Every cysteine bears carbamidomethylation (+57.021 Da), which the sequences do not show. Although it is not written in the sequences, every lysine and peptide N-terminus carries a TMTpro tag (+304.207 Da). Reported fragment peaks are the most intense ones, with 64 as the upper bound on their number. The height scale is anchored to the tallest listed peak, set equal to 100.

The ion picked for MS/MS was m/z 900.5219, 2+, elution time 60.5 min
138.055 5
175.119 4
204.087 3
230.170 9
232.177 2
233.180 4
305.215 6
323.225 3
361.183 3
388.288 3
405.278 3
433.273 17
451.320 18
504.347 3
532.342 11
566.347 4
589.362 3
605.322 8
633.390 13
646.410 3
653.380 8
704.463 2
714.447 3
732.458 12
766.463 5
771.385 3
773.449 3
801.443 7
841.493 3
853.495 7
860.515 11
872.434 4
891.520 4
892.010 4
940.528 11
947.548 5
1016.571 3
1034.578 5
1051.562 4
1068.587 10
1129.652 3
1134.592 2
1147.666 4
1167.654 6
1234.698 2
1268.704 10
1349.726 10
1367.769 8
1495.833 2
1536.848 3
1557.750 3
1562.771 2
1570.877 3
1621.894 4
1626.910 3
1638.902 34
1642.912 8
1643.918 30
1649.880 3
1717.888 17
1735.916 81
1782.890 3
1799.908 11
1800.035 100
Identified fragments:
y1 +K	451.320
y2 +D	566.347
y3 +S	653.380
y4 +L	766.463
y5 +S	853.495
y6 +S	940.528
y7 +Q	1068.587
y8 +V	1167.654
y9 +T	1268.704
y10 +V	1367.769
b1 +Q	433.273
b2 +V	532.342
b3 +T	633.390
b4 +V	732.458
b5 +Q	860.515
b6 +S	947.548
b7 +S	1034.578
b8 +L	1147.666
b9 +S	1234.698
b10 +D	1349.726
y7-NH3	1051.562
b4-H2O	714.447
b7-H2O	1016.571
b8-H2O	1129.652
a1	405.278
a2	504.347
a4	704.463
parent-H2O²⁺	891.520
parent-NH3²⁺	892.010
parent	1800.035
cleaved tag	305.215
Top candidate: QVTVQSSLSDK
Assignment confidence: 99%
Mods: only the fixed ones
Chemical formula: C65[13C]14H136N16[15N]4O26
Theoretical neutral mass: 1799.0286 Da
Matched intensity: 53%
Bond coverage: 10 of 10
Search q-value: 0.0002
Protein match: Solute carrier family 35 member B4 (Slc35b4, A6IEL0)
Residues: 141-151
Species: Rattus norvegicus
Measured neutral mass: 1799.029 Da
Residues whose order the peaks leave open: none

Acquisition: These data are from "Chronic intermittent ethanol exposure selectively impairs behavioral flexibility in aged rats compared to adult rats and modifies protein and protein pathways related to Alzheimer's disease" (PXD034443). The sample was prepared from Rattus norvegicus. Conditions of this sample: material: hippocampus; time: young adult (8 weeks old at start); tmt mix: ethanol gavage and water gavage rats; fraction: 3. The protease here was trypsin. Spectrometer: Q Exactive HF.